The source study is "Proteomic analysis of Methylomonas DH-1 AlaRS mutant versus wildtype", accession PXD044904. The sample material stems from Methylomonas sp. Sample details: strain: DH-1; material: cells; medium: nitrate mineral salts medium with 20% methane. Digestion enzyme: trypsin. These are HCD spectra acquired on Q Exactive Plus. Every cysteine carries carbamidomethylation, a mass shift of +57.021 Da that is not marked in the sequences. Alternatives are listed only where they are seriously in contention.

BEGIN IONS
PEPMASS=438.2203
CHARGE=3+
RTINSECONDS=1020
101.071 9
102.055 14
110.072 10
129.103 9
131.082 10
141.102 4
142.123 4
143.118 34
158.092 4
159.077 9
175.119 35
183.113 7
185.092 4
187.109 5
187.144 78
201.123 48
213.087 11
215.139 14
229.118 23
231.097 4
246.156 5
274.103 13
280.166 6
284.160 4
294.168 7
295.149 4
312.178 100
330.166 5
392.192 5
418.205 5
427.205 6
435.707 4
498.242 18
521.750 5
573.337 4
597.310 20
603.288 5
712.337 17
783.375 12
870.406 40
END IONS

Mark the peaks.
175.119: y1 +R | 312.178: y2 +H | 427.205: y3 +D | 498.242: y4 +A | 597.310: y5 +V | 712.337: y6 +D | 783.375: y7 +A | 392.192: y7 2+ | 870.406: y8 +S | 435.707: y8 2+ | 229.118: b2 +VE | 330.166: b3 +T | 158.092: y1-NH3 | 294.168: y2-H2O | 295.149: y2-NH3 | 201.123: a2 | 131.082: int(SA-CO) | 159.077: int(SA) | 187.144: int(TI-CO) | 213.087: int(ET-H2O) | 215.139: int(TI) | 231.097: int(ET) | 274.103: int(SAD) | 102.055: imm. E | 110.072: imm. H

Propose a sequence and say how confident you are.
VETISADVADHR (99%)

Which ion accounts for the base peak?
For m/z 312.178, the assignment is y2: the last 2 residues (HR), charge 1+.